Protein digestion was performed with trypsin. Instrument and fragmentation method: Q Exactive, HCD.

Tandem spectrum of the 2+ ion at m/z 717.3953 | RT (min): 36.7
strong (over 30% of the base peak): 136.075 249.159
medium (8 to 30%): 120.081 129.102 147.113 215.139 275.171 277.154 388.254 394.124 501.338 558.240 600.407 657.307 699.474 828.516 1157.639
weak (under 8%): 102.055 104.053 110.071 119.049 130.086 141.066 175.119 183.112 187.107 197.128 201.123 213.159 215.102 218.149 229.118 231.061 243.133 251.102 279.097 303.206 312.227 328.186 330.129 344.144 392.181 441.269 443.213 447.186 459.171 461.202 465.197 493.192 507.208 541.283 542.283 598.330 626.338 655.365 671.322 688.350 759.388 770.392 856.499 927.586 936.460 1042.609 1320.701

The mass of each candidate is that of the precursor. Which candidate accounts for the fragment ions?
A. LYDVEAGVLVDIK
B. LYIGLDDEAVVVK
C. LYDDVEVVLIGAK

Result: C, LYDDVEVVLIGAK. Series b and y, matched ions: 6 for A, 4 for B and 15 for C.

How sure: 0.99
Assigned peaks:
| m/z | ion |
|---|---|
| 147.113 | y1 |
| 218.149 | y2 |
| 275.171 | y3 |
| 388.254 | y4 |
| 501.338 | y5 |
| 600.407 | y6 |
| 699.474 | y7 |
| 828.516 | y8 |
| 927.586 | y9 |
| 1042.609 | y10 |
| 1157.639 | y11 |
| 1320.701 | y12 |
| 277.154 | b2 |
| 392.181 | b3 |
| 507.208 | b4 |
| 129.102 | y1-18 |
| 130.086 | y1-17 |
| 201.123 | y2-17 |
| 249.159 | a2 |
| 187.107 | internal DV-28 |
| 213.159 | internal VL |
| 215.102 | internal DV |
| 229.118 | internal VE |
| 231.061 | internal DD |
| 251.102 | internal YD-28 |
| 279.097 | internal YD |
| 312.227 | internal VVL |
| 328.186 | internal VEV |
| 330.129 | internal DDV |
| 344.144 | internal DVE |
| 394.124 | internal YDD |
| 441.269 | internal EVVL |
| 443.213 | internal DVEV |
| 459.171 | internal DDVE |
| 493.192 | internal YDDV |
| 102.055 | imm E |
| 136.075 | imm Y |